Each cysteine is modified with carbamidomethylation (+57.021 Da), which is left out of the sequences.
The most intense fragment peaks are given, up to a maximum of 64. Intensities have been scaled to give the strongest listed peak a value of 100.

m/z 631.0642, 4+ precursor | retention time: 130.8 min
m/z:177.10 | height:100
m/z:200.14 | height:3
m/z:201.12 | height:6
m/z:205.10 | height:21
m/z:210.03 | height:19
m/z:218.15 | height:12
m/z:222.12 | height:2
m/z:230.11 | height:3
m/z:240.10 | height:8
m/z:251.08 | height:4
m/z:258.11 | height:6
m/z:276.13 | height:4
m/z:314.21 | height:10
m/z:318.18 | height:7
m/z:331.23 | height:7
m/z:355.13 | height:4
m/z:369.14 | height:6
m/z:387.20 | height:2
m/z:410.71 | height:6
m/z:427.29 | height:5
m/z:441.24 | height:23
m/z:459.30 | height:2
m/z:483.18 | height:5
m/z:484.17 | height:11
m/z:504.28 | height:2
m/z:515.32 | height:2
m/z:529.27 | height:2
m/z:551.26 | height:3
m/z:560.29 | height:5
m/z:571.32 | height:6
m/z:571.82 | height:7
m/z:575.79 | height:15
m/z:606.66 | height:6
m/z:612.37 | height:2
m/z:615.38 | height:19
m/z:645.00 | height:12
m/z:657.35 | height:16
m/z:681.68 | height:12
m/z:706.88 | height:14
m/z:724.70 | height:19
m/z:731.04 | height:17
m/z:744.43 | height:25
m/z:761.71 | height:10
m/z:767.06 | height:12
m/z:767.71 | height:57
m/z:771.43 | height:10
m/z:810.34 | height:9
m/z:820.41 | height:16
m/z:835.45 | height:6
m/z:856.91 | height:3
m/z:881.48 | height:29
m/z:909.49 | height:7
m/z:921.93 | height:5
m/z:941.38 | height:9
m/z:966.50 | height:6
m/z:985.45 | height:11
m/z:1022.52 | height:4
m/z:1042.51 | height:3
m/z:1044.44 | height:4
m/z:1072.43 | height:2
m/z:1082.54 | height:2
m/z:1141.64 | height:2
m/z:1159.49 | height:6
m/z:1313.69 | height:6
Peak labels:
ion	m/z
y2 +AK	218.15
y3 +I	331.23
y4 +Q	459.30
y6 +GV	615.38
y7 +E	744.43
y8 +H	881.48
y8 2+	441.24
y10 +FI	1141.64
y10 2+	571.32
y12 +GD	1313.69
y12 2+	657.35
y13 2+ +V	706.88
y15 2+ +EK	835.45
y17 2+ +DF	966.50
b2 +GF	205.10
y2-H2O	200.14
y2-NH3	201.12
y3-NH3	314.21
a2	177.10
internal-QE-CO	230.11
internal-QE-H2O	240.10
internal-QE	258.11
internal-FQ	276.13
internal-FEKV	504.28
y10 2+ M+1	571.82
ID: GFQEQDFEKVGDFIHEGVQIAK
Estimated probability: 99%
Not ruled out: -
Mods: none | Elemental formula: C114H169N29O36 | Mass error: -0.3 ppm | Bonds covered: 12 of 21 | Species: Caenorhabditis elegans | Precursor neutral mass: 2520.228 Da | Residues whose order the peaks leave open: G1-F2, Q3-Q5, D6-F7, E8-K9, G11-D12, F13-I14, G17-V18, A21-K22

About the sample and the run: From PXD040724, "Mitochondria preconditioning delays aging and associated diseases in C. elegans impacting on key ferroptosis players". Sample: Caenorhabditis elegans. Sample conditions: material: whole worms; extract: tryptic digest of worm lysate. Protease: trypsin. The instrument was Q Exactive.